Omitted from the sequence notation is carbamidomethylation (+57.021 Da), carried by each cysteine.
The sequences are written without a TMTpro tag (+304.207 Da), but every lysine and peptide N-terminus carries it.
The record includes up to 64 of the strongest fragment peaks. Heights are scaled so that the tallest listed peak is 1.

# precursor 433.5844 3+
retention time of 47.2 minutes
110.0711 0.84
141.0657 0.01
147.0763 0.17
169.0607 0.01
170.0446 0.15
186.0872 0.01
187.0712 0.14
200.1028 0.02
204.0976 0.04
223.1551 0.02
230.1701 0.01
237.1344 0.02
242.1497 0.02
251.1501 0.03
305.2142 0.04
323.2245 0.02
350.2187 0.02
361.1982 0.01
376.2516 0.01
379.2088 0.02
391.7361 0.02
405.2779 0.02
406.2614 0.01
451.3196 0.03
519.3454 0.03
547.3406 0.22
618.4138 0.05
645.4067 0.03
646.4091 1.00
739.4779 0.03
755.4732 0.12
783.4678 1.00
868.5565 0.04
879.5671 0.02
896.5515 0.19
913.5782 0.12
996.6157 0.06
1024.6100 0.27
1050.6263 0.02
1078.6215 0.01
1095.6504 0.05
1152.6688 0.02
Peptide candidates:
- EIVHIQAGQ: 50%
- EIVHLQAGQ: 50%
Mass alone cannot separate the I and L versions.
Peak assignments (first sequence): 110.07 imm. H, 147.08 y1, 186.09 y2-18, 187.07 y2-17, 200.10 internal QA, 204.10 y2, 223.16 internal HI-28, 237.13 internal VH, 242.15 internal IQ, 251.15 internal HI, 305.21 cleaved tag, 350.22 internal IVH, 379.21 internal HIQ, 406.26 a1, 519.35 a2, 547.34 b2, 618.41 a3, 646.41 b3, 755.47 a4, 783.47 b4, 868.56 a5, 896.55 b5, 996.62 a6, 1024.61 b6, 1078.62 b7-17, 1095.65 b7, 1152.67 b8

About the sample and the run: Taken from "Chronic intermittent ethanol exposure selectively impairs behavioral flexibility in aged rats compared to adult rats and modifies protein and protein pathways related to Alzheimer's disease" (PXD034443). The sample analysed here came from Rattus norvegicus. Sample conditions: material: hippocampus; time: young adult (8 weeks old at start); tmt mix: ethanol gavage and water gavage rats; fraction: 19. Proteolysis was carried out with trypsin. Instrument for these spectra: Q Exactive HF.